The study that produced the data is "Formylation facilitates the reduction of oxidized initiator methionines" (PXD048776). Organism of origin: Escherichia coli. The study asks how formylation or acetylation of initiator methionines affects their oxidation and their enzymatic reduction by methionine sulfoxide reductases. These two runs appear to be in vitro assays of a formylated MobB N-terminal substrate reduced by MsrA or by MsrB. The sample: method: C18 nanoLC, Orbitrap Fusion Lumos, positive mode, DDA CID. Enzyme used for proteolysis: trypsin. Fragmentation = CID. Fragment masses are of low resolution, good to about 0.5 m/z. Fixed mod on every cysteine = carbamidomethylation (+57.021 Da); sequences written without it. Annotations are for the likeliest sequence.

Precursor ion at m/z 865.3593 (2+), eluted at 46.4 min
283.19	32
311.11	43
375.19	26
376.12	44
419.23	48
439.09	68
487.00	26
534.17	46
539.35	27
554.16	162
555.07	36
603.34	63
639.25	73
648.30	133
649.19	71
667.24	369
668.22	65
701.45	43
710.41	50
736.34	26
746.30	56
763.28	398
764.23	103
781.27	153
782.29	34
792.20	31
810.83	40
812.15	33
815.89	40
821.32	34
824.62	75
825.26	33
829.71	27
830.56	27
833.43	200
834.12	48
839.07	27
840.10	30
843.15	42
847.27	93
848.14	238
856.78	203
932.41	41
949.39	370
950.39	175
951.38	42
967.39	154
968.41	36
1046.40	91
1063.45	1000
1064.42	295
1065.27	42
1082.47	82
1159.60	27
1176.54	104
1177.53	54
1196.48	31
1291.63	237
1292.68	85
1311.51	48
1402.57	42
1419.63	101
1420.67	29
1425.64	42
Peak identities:
- a2, 283.19
- b2, 311.11
- y4, 419.23
- b3, 439.09
- y5, 534.17
- b4, 554.16
- b4+i, 555.07
- a5, 639.25
- y6, 648.30
- b5, 667.24
- b5+i, 668.22
- y12(2+), 710.41
- y7-NH3, 746.30
- y7, 763.28
- b6, 781.27
- b6+i, 782.29
- y8-NH3, 932.41
- y8, 949.39
- b7, 967.39
- b7+i, 968.41
- y9-NH3, 1046.40
- y9, 1063.45
- b8, 1082.47
- y10-NH3, 1159.60
- y10, 1176.54
- y10+i, 1177.53
- b9, 1196.48
- y11, 1291.63
- y11+i, 1292.68
- b10, 1311.51
- y12-NH3, 1402.57
- y12, 1419.63
- y12+i, 1420.67
- b11, 1425.64
Matches:
1) M[Oxidation]YQDINWDNDNGTK, 0.99
Mods: oxidation on M1
Formula: C72H104N20O28S
Calculated mass: 1728.7050 Da
Precursor mass error: -0.5 ppm
Bonds covered: 10 of 13